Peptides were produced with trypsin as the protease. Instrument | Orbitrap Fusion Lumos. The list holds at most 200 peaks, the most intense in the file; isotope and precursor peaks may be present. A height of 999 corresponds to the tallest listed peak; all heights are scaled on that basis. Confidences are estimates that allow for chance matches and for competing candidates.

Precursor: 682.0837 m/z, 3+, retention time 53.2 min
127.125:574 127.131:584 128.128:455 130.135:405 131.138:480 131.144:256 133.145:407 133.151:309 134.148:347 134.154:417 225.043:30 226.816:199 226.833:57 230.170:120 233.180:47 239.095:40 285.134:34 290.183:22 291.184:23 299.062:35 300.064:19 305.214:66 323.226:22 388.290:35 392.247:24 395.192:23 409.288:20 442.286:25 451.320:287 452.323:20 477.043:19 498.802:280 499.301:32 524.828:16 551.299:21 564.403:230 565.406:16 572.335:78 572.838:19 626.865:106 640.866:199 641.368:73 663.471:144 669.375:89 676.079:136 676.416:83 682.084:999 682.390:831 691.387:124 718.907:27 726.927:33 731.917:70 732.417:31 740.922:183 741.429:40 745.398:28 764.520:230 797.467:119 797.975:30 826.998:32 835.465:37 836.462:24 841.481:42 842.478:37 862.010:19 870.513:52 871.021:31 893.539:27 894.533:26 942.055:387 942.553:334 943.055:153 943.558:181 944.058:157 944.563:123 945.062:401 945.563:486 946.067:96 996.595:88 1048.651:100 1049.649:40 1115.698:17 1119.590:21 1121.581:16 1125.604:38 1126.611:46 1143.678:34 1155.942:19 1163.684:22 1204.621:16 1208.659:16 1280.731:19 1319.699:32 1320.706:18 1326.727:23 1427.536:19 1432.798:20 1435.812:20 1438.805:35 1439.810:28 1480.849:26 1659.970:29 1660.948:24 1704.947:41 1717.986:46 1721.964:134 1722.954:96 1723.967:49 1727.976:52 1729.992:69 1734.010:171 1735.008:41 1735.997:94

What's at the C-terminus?
Lysine [K].

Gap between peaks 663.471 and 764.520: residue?
The interval measures 101.049 and matches threonine (T), residue mass 101.048.

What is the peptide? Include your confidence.
(tmtpro)-SGK(tmtpro)DFHTVIK(tmtpro) - secure

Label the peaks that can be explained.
[(451.320, "y1"), (564.403, "y2"), (663.471, "y3"), (764.520, "y4"), (1048.651, "y6"), (524.828, "y6(2+)"), (1163.684, "y7"), (826.998, "y9(2+)"), (392.247, "b1"), (996.595, "b4"), (498.802, "b4(2+)"), (1143.678, "b5"), (572.335, "b5(2+)"), (1280.731, "b6"), (640.866, "b6(2+)"), (691.387, "b7(2+)"), (1480.849, "b8"), (740.922, "b8(2+)"), (797.467, "b9(2+)"), (442.286, "y5-H2O(2+)"), (731.917, "b8-H2O(2+)"), (676.079, "parent-H2O(3+)"), (682.084, "parent(3+)"), (285.134, "FH internal"), (305.214, "intact tag"), (127.125, "reporter"), (127.131, "reporter"), (128.128, "reporter"), (130.135, "reporter"), (131.138, "reporter"), (131.144, "reporter"), (133.145, "reporter"), (133.151, "reporter"), (134.148, "reporter"), (134.154, "reporter"), (452.323, "y1 M+1"), (499.301, "b4(2+) M+1"), (565.406, "y2 M+1"), (572.838, "b5(2+) M+1"), (641.368, "b6(2+) M+1"), (676.416, "parent-H2O(3+) M+1"), (732.417, "b8-H2O(2+) M+1"), (741.429, "b8(2+) M+1"), (797.975, "b9(2+) M+1"), (1049.649, "y6 M+1")]

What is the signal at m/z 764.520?
The signal at m/z 764.520 is annotated y4: the last 4 residues (TVIK), charge 1+.

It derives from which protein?
Probable transaldolase (tal, Q6MRM6), residues 35 to 44.